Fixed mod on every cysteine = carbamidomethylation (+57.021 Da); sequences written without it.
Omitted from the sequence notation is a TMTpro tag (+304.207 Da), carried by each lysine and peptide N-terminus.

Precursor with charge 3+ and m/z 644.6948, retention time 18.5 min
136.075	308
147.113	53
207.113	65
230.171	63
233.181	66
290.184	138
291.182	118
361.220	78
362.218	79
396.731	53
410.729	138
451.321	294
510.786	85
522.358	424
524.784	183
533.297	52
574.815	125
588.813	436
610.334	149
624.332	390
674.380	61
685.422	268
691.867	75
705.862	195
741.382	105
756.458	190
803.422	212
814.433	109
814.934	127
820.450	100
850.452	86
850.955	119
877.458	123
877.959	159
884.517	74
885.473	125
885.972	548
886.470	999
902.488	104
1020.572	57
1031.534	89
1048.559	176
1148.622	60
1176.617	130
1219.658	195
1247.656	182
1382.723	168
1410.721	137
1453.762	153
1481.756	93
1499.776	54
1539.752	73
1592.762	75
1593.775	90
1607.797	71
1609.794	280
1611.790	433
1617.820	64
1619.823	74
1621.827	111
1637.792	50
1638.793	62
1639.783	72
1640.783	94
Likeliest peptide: ERTEVEQAYAK (prob. 0.98)
Modifications: only the fixed ones
Molecular formula: C72[13C]14H140N18[15N]4O27
Calculated monoisotopic mass: 1931.0609 Da
Error: +0.8 ppm
Share of listed intensity explained: 49%
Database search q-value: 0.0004
Organism: Homo sapiens
Measured neutral mass: 1931.063 Da
Peak assignments: y1+ 451.321; y2+ 522.358; y3+ 685.422; y4+ 756.458; y5+ 884.517; b4+ 820.450; b4++ 410.729; b6+ 1048.559; b6++ 524.784; b7+ 1176.617; b7++ 588.813; b8+ 1247.656; b8++ 624.332; b9+ 1410.721; b9++ 705.862; b10+ 1481.756; b10++ 741.382; b3-NH3+ 674.380; b4-NH3+ 803.422; b5-NH3+ 902.488; b6-NH3+ 1031.534; a6+ 1020.572; a7+ 1148.622; a8+ 1219.658; a9+ 1382.723; a10+ 1453.762; imm. Y 136.075

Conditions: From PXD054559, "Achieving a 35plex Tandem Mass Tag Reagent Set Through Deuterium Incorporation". The sample under study is from Homo sapiens. Sample conditions: material: cells. Enzyme used for proteolysis: trypsin. Dissociation method: HCD.